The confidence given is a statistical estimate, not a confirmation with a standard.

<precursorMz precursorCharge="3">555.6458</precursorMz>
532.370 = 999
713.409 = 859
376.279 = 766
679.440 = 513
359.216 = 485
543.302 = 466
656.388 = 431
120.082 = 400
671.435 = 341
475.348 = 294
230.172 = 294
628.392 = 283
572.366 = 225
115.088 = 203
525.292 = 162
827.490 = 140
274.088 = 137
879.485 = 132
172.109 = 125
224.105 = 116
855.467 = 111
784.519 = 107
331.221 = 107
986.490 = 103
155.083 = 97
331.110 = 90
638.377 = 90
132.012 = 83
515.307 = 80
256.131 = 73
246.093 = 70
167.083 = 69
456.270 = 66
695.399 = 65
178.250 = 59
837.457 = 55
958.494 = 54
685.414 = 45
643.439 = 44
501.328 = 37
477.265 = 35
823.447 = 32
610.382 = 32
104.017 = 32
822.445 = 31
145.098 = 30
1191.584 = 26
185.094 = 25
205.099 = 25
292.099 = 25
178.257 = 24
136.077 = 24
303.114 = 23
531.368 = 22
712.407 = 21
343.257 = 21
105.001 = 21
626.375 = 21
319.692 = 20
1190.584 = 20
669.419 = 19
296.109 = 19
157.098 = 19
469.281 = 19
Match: [TMT6plex]-EPSLGP[Oxidation]C[Carbamidomethyl]FGVK[TMT6plex] (confidence 0.90)
Mods: a TMT 6/10/11-plex tag on the N-terminus, oxidation on P6, carbamidomethylation on C7 and a TMT 6/10/11-plex tag on K11; Formula: C69[13C]8H123N15[15N]2O21S; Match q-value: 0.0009; Protein: Formate--tetrahydrofolate ligase 1 (fhs1, Q251P8); Position in protein: 95-105; Protein's organism: Desulfitobacterium hafniense; Order not shown by the fragments: P6-C7
What each peak is: {"y1": 376.28, "y2": 475.35, "y3": 532.37, "y4": 679.44, "b1": 359.22, "b2": 456.27, "b3": 543.30, "b4": 656.39, "b5": 713.41, "b7": 986.49, "b9": 1190.58, "y5-NH3": 822.45, "b3-H2O": 525.29, "b4-H2O": 638.38, "b5-H2O": 695.40, "a1": 331.22, "a3": 515.31, "a4": 628.39, "a5": 685.41, "a7": 958.49, "internal-GV": 157.10, "internal-PS-H2O": 167.08, "internal-PS": 185.09, "internal-FG": 205.10, "internal-P[Oxidation]C[Carbamidomethyl]-CO": 246.09, "internal-P[Oxidation]C[Carbamidomethyl]": 274.09, "internal-GP[Oxidation]C[Carbamidomethyl]": 331.11, "imm. F": 120.08, "intact tag": 230.17, "y5-NH3 13C": 823.45, "b9 13C": 1191.58}

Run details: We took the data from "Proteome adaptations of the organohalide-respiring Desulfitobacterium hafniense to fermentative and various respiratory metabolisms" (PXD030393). This one is from Desulfitobacterium hafniense DCB-2. Conditions of this sample: strain: DCB-2; material: cells; extract: OFF-Gel peptide fraction; fraction: 04. The proteins were cleaved with trypsin. Acquisition: HCD on Orbitrap Fusion Lumos.